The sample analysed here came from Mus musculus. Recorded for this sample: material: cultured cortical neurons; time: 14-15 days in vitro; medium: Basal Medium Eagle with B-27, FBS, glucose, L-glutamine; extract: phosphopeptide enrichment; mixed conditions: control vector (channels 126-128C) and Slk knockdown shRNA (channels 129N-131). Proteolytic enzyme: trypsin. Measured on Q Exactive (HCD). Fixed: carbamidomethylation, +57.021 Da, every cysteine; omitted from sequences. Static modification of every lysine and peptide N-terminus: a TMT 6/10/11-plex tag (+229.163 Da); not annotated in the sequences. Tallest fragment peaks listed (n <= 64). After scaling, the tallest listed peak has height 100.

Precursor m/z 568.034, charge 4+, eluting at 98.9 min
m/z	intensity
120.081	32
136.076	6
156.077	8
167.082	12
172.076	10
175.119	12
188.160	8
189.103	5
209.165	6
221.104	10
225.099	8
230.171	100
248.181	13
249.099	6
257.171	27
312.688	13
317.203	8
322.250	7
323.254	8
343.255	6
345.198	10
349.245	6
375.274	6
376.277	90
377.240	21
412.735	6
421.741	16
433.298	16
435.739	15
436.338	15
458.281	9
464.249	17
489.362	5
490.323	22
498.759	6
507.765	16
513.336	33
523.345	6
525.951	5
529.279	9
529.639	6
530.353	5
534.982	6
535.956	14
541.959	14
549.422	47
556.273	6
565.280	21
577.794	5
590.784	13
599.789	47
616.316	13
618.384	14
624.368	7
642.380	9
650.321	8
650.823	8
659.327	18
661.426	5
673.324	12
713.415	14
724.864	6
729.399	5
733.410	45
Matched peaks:
376.277,y1
513.336,y2
257.171,y2++
642.380,y3
713.415,y4
377.240,b1
490.323,b2
618.384,b3
733.410,b4
435.739,b5++
464.249,b6++
507.765,b7++
565.280,b8++
624.368,y3-H2O
312.688,y3-H2O++
498.759,b7-H2O++
556.273,b8-H2O++
599.789,b9-H3PO4++
673.324,b10-H3PO4++
349.245,a1
120.081,F immonium
230.171,cleaved tag
Plausible peptides:
* FLQDHGSDS(ph)FLAEHK - 80%
* FLQDHGS(ph)DSFLAEHK - 15%
Same sequence; the site is what is uncertain.
Measured neutral mass: 2268.107 Da